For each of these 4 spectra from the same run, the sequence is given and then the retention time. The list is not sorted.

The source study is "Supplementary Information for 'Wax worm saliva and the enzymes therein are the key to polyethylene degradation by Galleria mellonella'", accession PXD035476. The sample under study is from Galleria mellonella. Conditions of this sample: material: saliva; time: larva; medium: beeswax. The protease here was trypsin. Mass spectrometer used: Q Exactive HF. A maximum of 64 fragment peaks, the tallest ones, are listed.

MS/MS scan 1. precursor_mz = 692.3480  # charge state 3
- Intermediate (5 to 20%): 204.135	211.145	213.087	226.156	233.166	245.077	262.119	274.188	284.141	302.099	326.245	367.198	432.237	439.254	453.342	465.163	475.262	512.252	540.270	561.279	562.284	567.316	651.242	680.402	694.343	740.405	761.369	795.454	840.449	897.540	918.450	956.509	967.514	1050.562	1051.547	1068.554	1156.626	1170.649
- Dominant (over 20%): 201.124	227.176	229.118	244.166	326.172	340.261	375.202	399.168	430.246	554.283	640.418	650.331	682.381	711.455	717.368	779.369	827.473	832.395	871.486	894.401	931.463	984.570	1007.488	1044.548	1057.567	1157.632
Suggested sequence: DLKPLDLDGTLDEGYWPK (confidence 99%)
Peak labels: {"y2": 244.166, "y3": 430.246, "y5": 650.331, "y6": 779.369, "y7": 894.401, "y8": 1007.488, "b2": 229.118, "b6": 682.381, "b7": 795.454, "b9": 967.514, "b10": 1068.554, "y2-H2O": 226.156, "y6-H2O": 761.369, "b10-H2O": 1050.562, "a2": 201.124, "int(DEG)": 302.099, "int(PLD)": 326.172, "int(PLDL)": 439.254, "int(DEGY)": 465.163, "int(PLDLD)": 554.283}
RT: 59.6 min

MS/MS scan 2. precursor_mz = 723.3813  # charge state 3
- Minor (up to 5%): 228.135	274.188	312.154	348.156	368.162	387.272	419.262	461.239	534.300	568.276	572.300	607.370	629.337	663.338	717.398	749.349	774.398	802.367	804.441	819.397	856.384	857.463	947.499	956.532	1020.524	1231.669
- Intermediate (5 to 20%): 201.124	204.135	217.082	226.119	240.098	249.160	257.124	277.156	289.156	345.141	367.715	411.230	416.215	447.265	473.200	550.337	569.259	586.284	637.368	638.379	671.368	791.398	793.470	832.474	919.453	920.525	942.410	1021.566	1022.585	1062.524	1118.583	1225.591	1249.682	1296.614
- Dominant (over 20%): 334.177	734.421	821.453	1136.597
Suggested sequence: AVYLSEQQLDTVSPSYIVR (confidence 99%)
Peak labels: {"y2": 274.188, "y3": 387.272, "y4": 550.337, "y5": 637.368, "y6": 734.421, "y6++": 367.715, "y7": 821.453, "y7++": 411.230, "y8": 920.525, "y9": 1021.566, "y10": 1136.597, "y11": 1249.682, "b3": 334.177, "b4": 447.265, "b6": 663.338, "b7": 791.398, "b8": 919.453, "y6-NH3": 717.398, "y10-H2O": 1118.583, "y11-H2O": 1231.669, "int(LS)": 201.124, "int(SE)": 217.082, "int(YL-CO)": 249.160, "int(QQ)": 257.124, "int(YL)": 277.156, "int(SEQ)": 345.141, "int(PSY)": 348.156, "int(PSYI)": 461.239, "int(SEQQ)": 473.200}
RT: 52.3 min

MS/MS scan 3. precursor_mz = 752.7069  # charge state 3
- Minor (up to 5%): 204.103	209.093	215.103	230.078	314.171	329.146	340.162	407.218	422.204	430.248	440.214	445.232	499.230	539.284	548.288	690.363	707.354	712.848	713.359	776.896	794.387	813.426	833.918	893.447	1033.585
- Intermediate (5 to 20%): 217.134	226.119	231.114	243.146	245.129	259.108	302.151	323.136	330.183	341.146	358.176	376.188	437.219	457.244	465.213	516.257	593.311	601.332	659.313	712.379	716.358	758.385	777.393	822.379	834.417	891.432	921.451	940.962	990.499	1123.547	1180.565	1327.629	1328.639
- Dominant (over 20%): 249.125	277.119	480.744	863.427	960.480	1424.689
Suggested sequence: EFVVDNKPFGYPFDRPVTE (confidence 99%)
Peak labels: {"y4": 445.232, "y5": 601.332, "y6": 716.358, "y7": 863.427, "y8": 960.480, "y8++": 480.744, "y9": 1123.547, "y10": 1180.565, "y11": 1327.629, "y12": 1424.689, "y12++": 712.848, "y13++": 776.896, "y14++": 833.918, "y15++": 891.432, "y16++": 940.962, "y17++": 990.499, "b2": 277.119, "b3": 376.188, "b2-H2O": 259.108, "b3-H2O": 358.176, "b4-H2O": 457.244, "a2": 249.125, "int(VD)": 215.103, "int(PF-CO)": 217.134, "int(DN)": 230.078, "int(NK)": 243.146, "int(PF)": 245.129, "int(PFG)": 302.151, "int(VVD)": 314.171, "int(VDN)": 329.146, "int(KPFG)": 430.248, "int(PFGY)": 465.213, "int(PFDR)": 516.257, "int(PFDRPV)": 712.379, "y13++ isotope": 777.393, "y14++ isotope": 834.417, "y11 isotope": 1328.639}
RT: 51.2 min

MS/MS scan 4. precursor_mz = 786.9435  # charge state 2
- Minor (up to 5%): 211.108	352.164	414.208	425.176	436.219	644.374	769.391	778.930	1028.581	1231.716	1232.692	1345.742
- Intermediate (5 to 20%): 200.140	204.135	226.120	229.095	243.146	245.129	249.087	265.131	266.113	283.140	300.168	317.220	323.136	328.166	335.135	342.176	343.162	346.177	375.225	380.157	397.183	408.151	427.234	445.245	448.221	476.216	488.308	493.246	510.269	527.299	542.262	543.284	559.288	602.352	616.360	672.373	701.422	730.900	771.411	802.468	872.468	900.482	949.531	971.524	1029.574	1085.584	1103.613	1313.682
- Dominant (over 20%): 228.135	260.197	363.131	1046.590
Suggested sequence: LNNK[+57.0215]PFTVNIDIK (confidence 90%)
Peak labels: {"y2": 260.197, "y3": 375.225, "y4": 488.308, "y5": 602.352, "y6": 701.422, "y7": 802.468, "y8": 949.531, "y9": 1046.590, "y10": 1231.716, "y10++": 616.360, "y11": 1345.742, "b2": 228.135, "b3": 342.176, "b4": 527.299, "b6": 771.411, "b7": 872.468, "b8": 971.524, "b9": 1085.584, "b9++": 543.284, "b11": 1313.682, "y9-H2O": 1028.581, "y9-NH3": 1029.574, "b2-NH3": 211.108, "b4-NH3": 510.269, "a2": 200.140, "int(NN)": 229.095, "int(PF)": 245.129, "int(NK[+57.0215])": 300.168, "int(PFT-H2O)": 328.166, "int(NID)": 343.162, "int(PFT)": 346.177, "int(NNK[+57.0215])": 414.208, "int(PFTV)": 445.245, "int(PFTVN)": 559.288, "int(PFTVNI)": 672.373}
RT: 34.4 min